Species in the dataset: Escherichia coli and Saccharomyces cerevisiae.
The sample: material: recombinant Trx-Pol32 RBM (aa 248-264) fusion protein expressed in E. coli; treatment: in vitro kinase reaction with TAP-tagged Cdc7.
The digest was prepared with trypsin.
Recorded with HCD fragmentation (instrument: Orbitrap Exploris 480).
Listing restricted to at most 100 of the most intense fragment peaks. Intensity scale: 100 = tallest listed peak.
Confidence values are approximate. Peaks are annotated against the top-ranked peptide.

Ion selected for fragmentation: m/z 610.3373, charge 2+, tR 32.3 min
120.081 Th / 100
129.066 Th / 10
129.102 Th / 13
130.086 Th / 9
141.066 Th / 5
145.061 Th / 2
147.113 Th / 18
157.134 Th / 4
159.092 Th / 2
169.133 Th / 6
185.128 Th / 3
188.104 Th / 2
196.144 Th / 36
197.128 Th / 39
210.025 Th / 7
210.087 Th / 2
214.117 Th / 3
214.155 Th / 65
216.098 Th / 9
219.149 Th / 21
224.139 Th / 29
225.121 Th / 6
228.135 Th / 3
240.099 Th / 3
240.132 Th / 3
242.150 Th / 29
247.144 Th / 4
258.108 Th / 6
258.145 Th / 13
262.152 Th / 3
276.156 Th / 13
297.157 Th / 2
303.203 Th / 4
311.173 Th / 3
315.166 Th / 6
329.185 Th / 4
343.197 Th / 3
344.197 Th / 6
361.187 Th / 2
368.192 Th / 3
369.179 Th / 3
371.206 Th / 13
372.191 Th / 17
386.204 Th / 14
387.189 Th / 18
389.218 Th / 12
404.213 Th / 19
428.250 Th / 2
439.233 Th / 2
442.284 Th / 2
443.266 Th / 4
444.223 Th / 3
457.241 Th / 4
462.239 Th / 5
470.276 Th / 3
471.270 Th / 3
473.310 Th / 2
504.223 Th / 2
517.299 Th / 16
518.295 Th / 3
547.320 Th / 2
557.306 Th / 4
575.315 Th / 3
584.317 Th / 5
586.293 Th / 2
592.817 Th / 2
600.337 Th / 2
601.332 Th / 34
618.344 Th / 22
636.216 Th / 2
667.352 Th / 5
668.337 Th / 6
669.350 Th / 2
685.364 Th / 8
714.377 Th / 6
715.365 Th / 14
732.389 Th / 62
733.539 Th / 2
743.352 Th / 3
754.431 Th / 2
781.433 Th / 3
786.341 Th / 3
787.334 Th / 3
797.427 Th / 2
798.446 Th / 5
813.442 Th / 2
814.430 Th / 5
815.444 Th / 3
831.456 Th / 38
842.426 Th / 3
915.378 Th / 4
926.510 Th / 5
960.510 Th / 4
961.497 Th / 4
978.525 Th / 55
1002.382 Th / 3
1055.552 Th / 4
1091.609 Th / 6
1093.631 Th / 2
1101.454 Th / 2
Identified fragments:
  147.113 y1 +K
  276.156 y2 +E
  404.213 y3 +Q
  517.299 y4 +L
  618.344 y5 +T
  732.389 y6 +N
  831.456 y7 +V
  978.525 y8 +F
  1091.609 y9 +L
  242.150 b2 +QL
  389.218 b3 +F
  129.102 y1-H2O
  130.086 y1-NH3
  258.145 y2-H2O
  386.204 y3-H2O
  387.189 y3-NH3
  600.337 y5-H2O
  714.377 y6-H2O
  715.365 y6-NH3
  813.442 y7-H2O
  814.430 y7-NH3
  960.510 y8-H2O
  961.497 y8-NH3
  224.139 b2-H2O
  225.121 b2-NH3
  371.206 b3-H2O
  372.191 b3-NH3
  470.276 b4-H2O
  584.317 b5-H2O
  685.364 b6-H2O
  798.446 b7-H2O
  926.510 b8-H2O
  1055.552 b9-H2O
  214.155 a2
  601.332 parent-H2O++
  188.104 internal NT-CO
  214.117 internal VN
  216.098 internal NT
  219.149 internal FV-CO
  240.099 internal QE-H2O
  247.144 internal FV
  258.108 internal QE
  297.157 internal VNT-H2O
  315.166 internal VNT
  343.197 internal TLQ
  361.187 internal FVN
  428.250 internal VNTL
  457.241 internal NTLQ
  120.081 immonium F
Assignment: QLFVNTLQEK
Confidence: near certain
Formula: C55H90N14O17
Theoretical neutral mass: 1218.6608 Da
Precursor error: -0.6 ppm
Bonds covered: 9 of 9
Precursor neutral mass: 1218.660 Da